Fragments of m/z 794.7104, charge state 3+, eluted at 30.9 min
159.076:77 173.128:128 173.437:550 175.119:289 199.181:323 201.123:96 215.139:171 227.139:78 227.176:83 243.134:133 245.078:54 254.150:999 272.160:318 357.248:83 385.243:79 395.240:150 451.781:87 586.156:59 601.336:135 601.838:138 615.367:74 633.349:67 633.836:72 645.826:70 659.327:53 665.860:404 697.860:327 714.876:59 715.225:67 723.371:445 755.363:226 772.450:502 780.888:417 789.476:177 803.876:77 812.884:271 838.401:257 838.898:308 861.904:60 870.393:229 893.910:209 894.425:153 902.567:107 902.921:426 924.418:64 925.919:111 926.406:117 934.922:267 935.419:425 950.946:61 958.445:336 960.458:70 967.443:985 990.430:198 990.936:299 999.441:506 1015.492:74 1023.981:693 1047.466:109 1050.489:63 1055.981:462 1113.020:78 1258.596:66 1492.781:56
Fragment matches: 175.119 (y1) | 789.476 (y6) | 395.240 (y6++) | 902.567 (y7) | 451.781 (y7++) | 697.860 (y11++) | 755.363 (y12++) | 812.884 (y13++) | 870.393 (y14++) | 934.922 (y15++) | 999.441 (y16++) | 1055.981 (y17++) | 159.076 (b2) | 272.160 (b3) | 385.243 (b4) | 772.450 (y6-NH3) | 665.860 (y11-CH4SO++) | 723.371 (y12-CH4SO++) | 780.888 (y13-CH4SO++) | 803.876 (y13-H2O++) | 838.401 (y14-CH4SO++) | 902.921 (y15-CH4SO++) | 925.919 (y15-H2O++) | 926.406 (y15-NH3++) | 967.443 (y16-CH4SO++) | 990.430 (y16-H2O++) | 990.936 (y16-NH3++) | 1023.981 (y17-CH4SO++) | 1047.466 (y17-NH3++) | 254.150 (b3-H2O) | 357.248 (a4) | 173.128 (internal-SI-CO) | 199.181 (internal-II-CO) | 201.123 (internal-SI) | 215.139 (internal-IE-CO) | 227.176 (internal-II) | 243.134 (internal-IE) | 245.078 (internal-ED) | 838.898 (y14-CH4SO++ isotope) | 935.419 (y15++ isotope)
Hits: {"ASIIEEDDDESM[Oxidation]EIPTFLRR": "99%"}
Modified residues: oxidation on M12
Chemical formula: C100H160N26O39S
Matched intensity: 81%
Cleavages seen: 11 of 19
Observed mass: 2381.109 Da

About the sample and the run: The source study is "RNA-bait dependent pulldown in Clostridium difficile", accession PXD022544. Taxon: Clostridioides difficile 630. Sample details: strain: 630; material: cell lysate; extract: RNA-bait pull-down eluate (streptavidin beads). Peptides were generated by digestion with trypsin. Spectra from Orbitrap Fusion, fragmentation method HCD.